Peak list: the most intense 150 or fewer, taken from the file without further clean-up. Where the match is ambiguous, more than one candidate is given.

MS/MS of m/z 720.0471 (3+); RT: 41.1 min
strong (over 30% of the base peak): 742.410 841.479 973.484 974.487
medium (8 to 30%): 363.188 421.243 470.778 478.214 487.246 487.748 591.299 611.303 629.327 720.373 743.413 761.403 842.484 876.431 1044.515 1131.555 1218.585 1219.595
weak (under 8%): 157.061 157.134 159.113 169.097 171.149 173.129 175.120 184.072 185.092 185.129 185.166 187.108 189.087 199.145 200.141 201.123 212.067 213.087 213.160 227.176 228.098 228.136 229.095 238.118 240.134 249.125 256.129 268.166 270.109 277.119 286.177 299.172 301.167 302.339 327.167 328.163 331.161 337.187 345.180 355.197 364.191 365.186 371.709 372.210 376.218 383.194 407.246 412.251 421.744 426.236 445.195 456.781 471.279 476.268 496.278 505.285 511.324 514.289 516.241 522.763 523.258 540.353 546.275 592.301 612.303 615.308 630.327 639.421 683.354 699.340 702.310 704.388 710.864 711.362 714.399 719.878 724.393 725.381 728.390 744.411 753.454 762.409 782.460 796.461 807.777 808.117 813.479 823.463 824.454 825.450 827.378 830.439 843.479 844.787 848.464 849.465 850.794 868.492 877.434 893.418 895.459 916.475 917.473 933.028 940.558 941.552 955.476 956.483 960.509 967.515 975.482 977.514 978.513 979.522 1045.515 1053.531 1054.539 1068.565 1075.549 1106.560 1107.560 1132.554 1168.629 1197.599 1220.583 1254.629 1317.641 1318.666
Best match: SDKNALLVVSSAPDGIIDSEK
Posterior probability: 99%
Formula: C92H156N24O35; Calculated monoisotopic mass: 2157.1165 Da; Mass error: +1.4 ppm; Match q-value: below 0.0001; Observed mass: 2157.119 Da; Residues the ladder does not order: S1-K3, N4-A5, S19-K21
Matched peaks:
157.134  int AL-CO
159.113  int VS-CO
169.097  int AP
171.149  int VV-CO
185.092  int PD-CO
185.129  int AL
185.166  int LV-CO
187.108  int VS
199.145  int VV
213.087  int PD
213.160  int LV
227.176  int LL
238.118  int SAP-H2O
256.129  int SAP
268.166  int VVS-H2O
270.109  int PDG
286.177  int VVS
299.172  int NAL
331.161  b3+
345.180  y3-H2O+
363.188  y3+
364.191  y3+ M+1
371.709  b7++
372.210  b7++ M+1
383.194  int PDGI
421.243  b8++
421.744  b8++ M+1
445.195  int IDSE
470.778  b9++
471.279  b9++ M+1
478.214  y4+
487.246  y9++
487.748  y9++ M+1
496.278  int PDGII
505.285  b10-H2O++
514.289  b10++
516.241  b5+
522.763  y10++
591.299  y5+
592.301  y5+ M+1
611.303  int PDGIID
612.303  int PDGIID M+1
629.327  b6+
630.327  b6+ M+1
704.388  y6+
724.393  b7-H2O+
725.381  b7-NH3+
742.410  b7+
743.413  b7+ M+1
744.411  b7+ M+2
761.403  y7+
762.409  y7+ M+1
813.479  a8+
823.463  b8-H2O+
824.454  b8-NH3+
841.479  b8+
842.484  b8+ M+1
848.464  y17-H2O++
876.431  y8+
877.434  y8+ M+1
955.476  y9-H2O+
956.483  y9-H2O+ M+1
973.484  y9+
974.487  y9+ M+1
975.482  y9+ M+2
1044.515  y10+
1045.515  y10+ M+1
1131.555  y11+
1132.554  y11+ M+1
1168.629  b12-NH3+
1218.585  y12+
1219.595  y12+ M+1

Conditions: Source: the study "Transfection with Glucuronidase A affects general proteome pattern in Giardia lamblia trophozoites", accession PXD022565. Source organism: Giardia duodenalis assemblage B. The sample: strain: WBC6; material: trophozoites; genotype: wild type (untransfected); medium: modified TYI-S-33. Protease for the digest: trypsin. Setup: Q Exactive HF, HCD.